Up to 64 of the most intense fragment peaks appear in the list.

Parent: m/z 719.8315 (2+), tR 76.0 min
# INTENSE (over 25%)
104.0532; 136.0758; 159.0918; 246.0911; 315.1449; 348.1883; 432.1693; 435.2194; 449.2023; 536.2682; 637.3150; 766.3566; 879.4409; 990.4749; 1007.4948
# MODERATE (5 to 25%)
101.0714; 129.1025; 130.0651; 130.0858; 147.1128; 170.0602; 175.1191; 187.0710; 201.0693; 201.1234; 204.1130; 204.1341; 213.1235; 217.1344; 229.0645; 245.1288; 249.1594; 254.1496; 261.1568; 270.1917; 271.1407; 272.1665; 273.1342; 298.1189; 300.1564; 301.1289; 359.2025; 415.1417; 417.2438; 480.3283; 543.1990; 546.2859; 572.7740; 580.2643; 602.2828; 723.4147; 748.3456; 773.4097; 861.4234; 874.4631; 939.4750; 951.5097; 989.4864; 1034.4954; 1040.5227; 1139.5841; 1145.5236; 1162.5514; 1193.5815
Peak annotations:
- 147.11: y1
- 204.13: y2
- 261.16: y3
- 348.19: y4
- 435.22: y5
- 536.27: y6
- 637.32: y7
- 766.36: y8
- 879.44: y9
- 1007.49: y10
- 1193.58: y11
- 246.09: b2
- 432.17: b3
- 129.10: y1-H2O
- 130.09: y1-NH3
- 748.35: y8-H2O
- 861.42: y9-H2O
- 989.49: y10-H2O
- 990.47: y10-NH3
- 229.06: b2-NH3
- 415.14: b3-NH3
- 543.20: b4-NH3
- 273.13: int NW-CO
- 301.13: int NW
- 315.14: int WQ
- 101.07: Q immonium
- 104.05: M immonium
- 159.09: W immonium
Putative peptide: MNWQLETTSSGGK
Confidence in the match: secure, 99%
Lower-ranked matches: none in contention
Modified residues: none
Theoretical neutral mass: 1437.6558 Da
Precursor mass error: -5.1 ppm
Explained intensity: 60%
Source protein: Uncharacterized protein (DPMN_035213, A0A9D4M745)
Precursor neutral mass: 1437.648 Da
Residues the ladder does not order: M1-N2

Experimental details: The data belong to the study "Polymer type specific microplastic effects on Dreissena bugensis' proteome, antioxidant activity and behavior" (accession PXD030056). The analysed material came from Dreissena rostriformis bugensis. Recorded for this sample: material: digestive gland. Digestion was done with trypsin. Instrument = Q Exactive HF-X.